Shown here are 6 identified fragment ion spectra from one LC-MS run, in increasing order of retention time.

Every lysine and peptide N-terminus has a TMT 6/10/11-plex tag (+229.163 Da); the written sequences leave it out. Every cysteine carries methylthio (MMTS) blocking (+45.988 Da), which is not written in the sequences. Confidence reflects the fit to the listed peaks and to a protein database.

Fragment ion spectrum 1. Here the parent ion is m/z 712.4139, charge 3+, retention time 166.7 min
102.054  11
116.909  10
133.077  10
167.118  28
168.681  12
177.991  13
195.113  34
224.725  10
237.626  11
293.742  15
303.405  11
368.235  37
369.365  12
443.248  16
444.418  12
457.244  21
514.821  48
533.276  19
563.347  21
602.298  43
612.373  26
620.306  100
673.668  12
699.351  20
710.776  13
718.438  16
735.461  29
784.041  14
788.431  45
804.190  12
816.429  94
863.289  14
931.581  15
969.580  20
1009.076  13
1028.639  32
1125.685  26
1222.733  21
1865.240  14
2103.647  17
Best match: DTSSPVPPPPPVPPLRPR (very likely)
Formula: C95[13C]4H160N25[15N]O26
Monoisotopic mass: 2134.2102 Da
Explained intensity: 66%
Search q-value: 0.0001
Fragment assignments:
| m/z | ion |
|---|---|
| 167.118 | internal PP-CO |
| 195.113 | internal PP |
| 368.235 | y6++ |
| 514.821 | y9++ |
| 533.276 | b3 |
| 563.347 | y10++ |
| 602.298 | b4-H2O |
| 620.306 | b4 |
| 699.351 | b5-H2O |
| 718.438 | y6-NH3 |
| 735.461 | y6 |
| 788.431 | a6 |
| 816.429 | b6 |
| 931.581 | y8 |
| 1028.639 | y9 |
| 1125.685 | y10 |
| 1222.733 | y11 |

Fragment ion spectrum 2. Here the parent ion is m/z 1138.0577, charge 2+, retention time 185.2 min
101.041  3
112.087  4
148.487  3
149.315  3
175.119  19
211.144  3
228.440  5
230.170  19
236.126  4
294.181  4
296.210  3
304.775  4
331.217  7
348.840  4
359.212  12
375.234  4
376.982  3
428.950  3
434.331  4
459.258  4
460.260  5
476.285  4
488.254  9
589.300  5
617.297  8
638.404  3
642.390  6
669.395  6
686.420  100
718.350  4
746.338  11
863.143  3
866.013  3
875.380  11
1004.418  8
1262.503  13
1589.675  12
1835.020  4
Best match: EEEEEEEELVDPLTTVR (near certain)
Formula: C93[13C]4H156N21[15N]O40
Monoisotopic mass: 2274.0954 Da
Explained intensity: 80%
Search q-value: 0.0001
Fragment assignments:
| m/z | ion |
|---|---|
| 112.087 | imm R-NH3 |
| 175.119 | y1 |
| 211.144 | internal PL |
| 230.170 | intact tag |
| 331.217 | a1 |
| 359.212 | b1 |
| 375.234 | y3 |
| 459.258 | y4-NH3 |
| 460.260 | a2 |
| 476.285 | y4 |
| 488.254 | b2 |
| 589.300 | a3 |
| 617.297 | b3 |
| 669.395 | y6-NH3 |
| 686.420 | y6 |
| 746.338 | b4 |
| 875.380 | b5 |
| 1004.418 | b6 |
| 1262.503 | b8 |
| 1589.675 | b11 |

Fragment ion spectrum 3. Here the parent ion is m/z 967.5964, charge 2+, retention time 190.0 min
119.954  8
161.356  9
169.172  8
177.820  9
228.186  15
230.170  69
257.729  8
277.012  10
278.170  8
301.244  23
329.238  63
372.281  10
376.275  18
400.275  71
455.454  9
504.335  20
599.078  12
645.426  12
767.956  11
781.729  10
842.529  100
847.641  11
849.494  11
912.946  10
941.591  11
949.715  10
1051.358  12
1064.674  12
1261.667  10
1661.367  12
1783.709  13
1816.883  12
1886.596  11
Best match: VAPPGLTQVPQIQK (very likely)
Formula: C83[13C]8H154N20[15N]2O23
Monoisotopic mass: 1933.1766 Da
Explained intensity: 62%
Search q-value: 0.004
Fragment assignments:
| m/z | ion |
|---|---|
| 230.170 | intact tag |
| 301.244 | a1 |
| 329.238 | b1 |
| 372.281 | a2 |
| 376.275 | y1 |
| 400.275 | b2 |
| 504.335 | y2 |
| 767.956 | y12++ |
| 842.529 | y5 |
| 941.591 | y6 |

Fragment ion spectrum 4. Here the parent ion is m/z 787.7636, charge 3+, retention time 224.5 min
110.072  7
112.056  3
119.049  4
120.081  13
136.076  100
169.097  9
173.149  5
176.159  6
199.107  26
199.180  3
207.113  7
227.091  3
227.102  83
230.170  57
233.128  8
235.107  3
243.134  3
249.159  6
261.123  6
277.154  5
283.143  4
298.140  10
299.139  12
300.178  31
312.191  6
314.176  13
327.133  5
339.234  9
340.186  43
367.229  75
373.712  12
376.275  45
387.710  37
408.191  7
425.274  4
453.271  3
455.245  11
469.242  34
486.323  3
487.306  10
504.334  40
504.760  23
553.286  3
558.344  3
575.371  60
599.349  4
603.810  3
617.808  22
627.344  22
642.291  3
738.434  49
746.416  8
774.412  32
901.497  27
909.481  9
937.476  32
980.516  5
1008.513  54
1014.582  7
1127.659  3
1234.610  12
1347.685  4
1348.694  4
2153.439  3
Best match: HPYFYAPELLYYAQK (near certain)
Formula: C111[13C]8H167N21[15N]2O27
Monoisotopic mass: 2360.2611 Da
Explained intensity: 92%
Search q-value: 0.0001
Fragment assignments:
| m/z | ion |
|---|---|
| 110.072 | imm H |
| 120.081 | imm F |
| 136.076 | imm Y |
| 169.097 | internal AP |
| 199.107 | internal PE-CO |
| 207.113 | internal YA-CO |
| 227.102 | internal PE |
| 230.170 | intact tag |
| 233.128 | internal PY-CO |
| 235.107 | internal YA |
| 243.134 | internal EL |
| 249.159 | internal LY-CO |
| 261.123 | internal PY |
| 277.154 | internal LY |
| 298.140 | internal APE |
| 299.139 | internal YY-CO |
| 314.176 | b3++ |
| 327.133 | internal YY |
| 339.234 | a1 |
| 340.186 | internal PEL |
| 367.229 | b1 |
| 376.275 | y1 |
| 387.710 | b4++ |
| 408.191 | internal PYF |
| 453.271 | internal PELL |
| 469.242 | b5++ |
| 486.323 | y2-H2O |
| 487.306 | y2-NH3 |
| 504.334 | y2 |
| 504.760 | b6++ |
| 553.286 | b7++ |
| 558.344 | y3-NH3 |
| 575.371 | y3 |
| 599.349 | a3 |
| 617.808 | b8++ |
| 627.344 | b3 |
| 642.291 | internal PYFYA |
| 738.434 | y4 |
| 746.416 | a4 |
| 774.412 | b4 |
| 901.497 | y5 |
| 909.481 | a5 |
| 937.476 | b5 |
| 980.516 | a6 |
| 1008.513 | b6 |
| 1014.582 | y6 |
| 1127.659 | y7 |
| 1234.610 | b8 |
| 1347.685 | b9 |
| 1348.694 | b9 M+1 |

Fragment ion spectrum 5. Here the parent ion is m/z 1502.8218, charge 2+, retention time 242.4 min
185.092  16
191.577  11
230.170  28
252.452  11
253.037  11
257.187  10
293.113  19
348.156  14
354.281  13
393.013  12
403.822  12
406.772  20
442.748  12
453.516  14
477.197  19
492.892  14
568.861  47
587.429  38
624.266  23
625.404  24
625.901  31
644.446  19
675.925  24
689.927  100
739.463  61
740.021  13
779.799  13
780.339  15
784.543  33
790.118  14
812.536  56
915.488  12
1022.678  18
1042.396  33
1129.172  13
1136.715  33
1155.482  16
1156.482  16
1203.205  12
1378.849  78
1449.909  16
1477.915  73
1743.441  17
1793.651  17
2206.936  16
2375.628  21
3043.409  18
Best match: KGPAPLNLEVPSYEFTSDDLVVVG (very likely)
Formula: C132[13C]8H220N28[15N]2O42
Monoisotopic mass: 3003.6210 Da
Explained intensity: 37%
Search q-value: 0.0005
Fragment assignments:
| m/z | ion |
|---|---|
| 230.170 | intact tag |
| 348.156 | internal PSY |
| 477.197 | internal PSYE |
| 587.429 | b1 |
| 624.266 | internal PSYEF |
| 644.446 | b2 |
| 784.543 | a4 |
| 812.536 | b4 |
| 1022.678 | b6 |
| 1136.715 | b7 |
| 1378.849 | b9 |
| 1477.915 | b10 |

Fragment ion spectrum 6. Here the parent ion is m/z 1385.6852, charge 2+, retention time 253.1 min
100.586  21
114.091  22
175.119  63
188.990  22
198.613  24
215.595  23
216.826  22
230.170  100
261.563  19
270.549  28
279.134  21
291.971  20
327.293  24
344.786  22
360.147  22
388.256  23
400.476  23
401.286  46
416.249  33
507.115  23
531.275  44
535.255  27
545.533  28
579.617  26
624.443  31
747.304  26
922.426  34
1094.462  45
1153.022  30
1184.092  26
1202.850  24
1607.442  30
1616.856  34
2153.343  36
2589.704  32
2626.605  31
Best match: WDNNYGDGVSPMFWIGSVDILR (very likely)
Formula: C124[13C]4H185N30[15N]O36S
Monoisotopic mass: 2769.3424 Da
Explained intensity: 31%
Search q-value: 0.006
Fragment assignments:
| m/z | ion |
|---|---|
| 175.119 | y1 |
| 230.170 | intact tag |
| 388.256 | a1 |
| 401.286 | y3 |
| 416.249 | b1 |
| 531.275 | b2 |
| 922.426 | b5 |

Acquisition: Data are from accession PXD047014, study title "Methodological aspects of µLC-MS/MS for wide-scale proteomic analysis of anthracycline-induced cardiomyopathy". Sample from Oryctolagus cuniculus. The study tests whether microflow LC-MS/MS can replace nanoflow LC-MS/MS for deep TMT-based proteomics, applied to rabbit left ventricular myocardium from severe daunorubicin-induced cardiomyopathy. Three daunorubicin-treated and three saline control rabbits were TMT-labelled, pooled, and analysed after 1D or 2D (high-pH fractionation) separation. Sample conditions: strain: New Zealand White; material: left ventricular myocardium; tmt channels: daunorubicin-treated and saline control, 3 animals each. The proteins underwent trypsin digestion. Which instrument and fragmentation? Q Exactive and HCD.